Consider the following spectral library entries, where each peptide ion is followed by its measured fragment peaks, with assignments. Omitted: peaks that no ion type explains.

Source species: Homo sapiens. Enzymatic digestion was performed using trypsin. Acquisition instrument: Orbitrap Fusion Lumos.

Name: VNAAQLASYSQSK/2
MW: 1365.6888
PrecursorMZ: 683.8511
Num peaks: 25
129.102 228 y1-18
136.075 241 Y immonium
147.112 148 y1
158.092 115 NA-28 internal
186.087 134 NA internal
197.091 154 b2-17
200.103 175 AQ internal
214.118 999 b2
234.145 212 y2
242.150 122 QL internal
257.125 189 NAA internal
285.155 707 b3
313.187 171 AQL internal
339.165 113 b4-17
356.192 158 b4
362.203 139 y3
449.235 340 y4
612.295 218 y5
699.328 425 y6
883.450 542 y8
993.494 116 y9-18
994.484 297 y9-17
1011.509 348 y9
1082.542 305 y10
1153.588 211 y11
ID confidence: 99%

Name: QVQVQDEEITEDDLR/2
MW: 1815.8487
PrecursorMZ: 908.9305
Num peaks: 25
175.119 339 y1
200.139 592 a2
210.123 366 b2-18
211.107 305 b2-17
228.134 475 b2
288.203 990 y2
338.182 511 b3-18
339.167 999 b3-17
356.193 569 b3
403.231 279 y3
437.249 151 b4-18
438.236 142 b4-17
518.259 282 y4
748.349 515 y6
861.430 455 y7
899.929 202 parent-18^2
900.421 252 parent-17^2
990.474 288 y8
1101.513 156 y9-18
1119.518 658 y9
1234.540 771 y10
1362.601 813 y11
1461.669 688 y12
1572.708 220 y13-17
1589.742 471 y13
ID confidence: 99%